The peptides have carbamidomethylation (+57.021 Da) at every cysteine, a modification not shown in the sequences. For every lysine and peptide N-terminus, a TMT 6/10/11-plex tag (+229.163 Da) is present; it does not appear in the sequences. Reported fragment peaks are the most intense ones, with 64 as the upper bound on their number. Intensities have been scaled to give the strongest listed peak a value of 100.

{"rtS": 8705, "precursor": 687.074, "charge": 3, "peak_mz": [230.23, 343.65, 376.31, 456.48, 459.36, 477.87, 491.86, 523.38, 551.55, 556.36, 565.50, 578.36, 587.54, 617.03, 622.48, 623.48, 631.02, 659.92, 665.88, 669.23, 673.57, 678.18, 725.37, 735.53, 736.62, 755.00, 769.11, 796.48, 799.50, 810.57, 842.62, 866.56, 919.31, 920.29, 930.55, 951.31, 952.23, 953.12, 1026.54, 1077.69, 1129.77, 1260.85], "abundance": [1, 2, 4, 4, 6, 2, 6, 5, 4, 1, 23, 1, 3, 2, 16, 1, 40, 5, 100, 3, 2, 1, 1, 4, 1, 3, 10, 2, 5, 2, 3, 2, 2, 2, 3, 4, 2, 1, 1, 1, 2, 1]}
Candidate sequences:
* KPLNAFMLYM(ox)K - secure
PTMs: oxidation on M10 | Calculated mass: 2058.1978 Da | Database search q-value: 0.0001 | Neutral mass: 2058.200 Da | Order not shown by the fragments: P2-N4, L8-Y9
Ion assignments: 376.31 -> y1 +K, 523.38 -> y2 +M(ox), 799.50 -> y4 +LY, 930.55 -> y5 +M, 1077.69 -> y6 +F, 587.54 -> b1 +K, 456.48 -> b4²⁺ +PLN, 491.86 -> b5²⁺ +A, 1129.77 -> b6 +F, 565.50 -> b6²⁺, 1260.85 -> b7 +M, 631.02 -> b7²⁺, 769.11 -> b9²⁺ +LY, 842.62 -> b10²⁺ +M(ox)

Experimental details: Organism(s): Homo sapiens. Sample details: run type: fraction series; strain: Jurkat; material: cells; health: T-cell acute lymphoblastic leukemia cell line; time: 4 hours; tmt channels: vehicle (DMSO) x3, ALV1 1 µM, ALV2 1 µM; fraction: 10. Protein cleavage by trypsin. The measurements used Orbitrap Fusion Lumos as the mass spectrometer and CID for fragmentation. The fragment scans are low resolution (about ±0.5 m/z).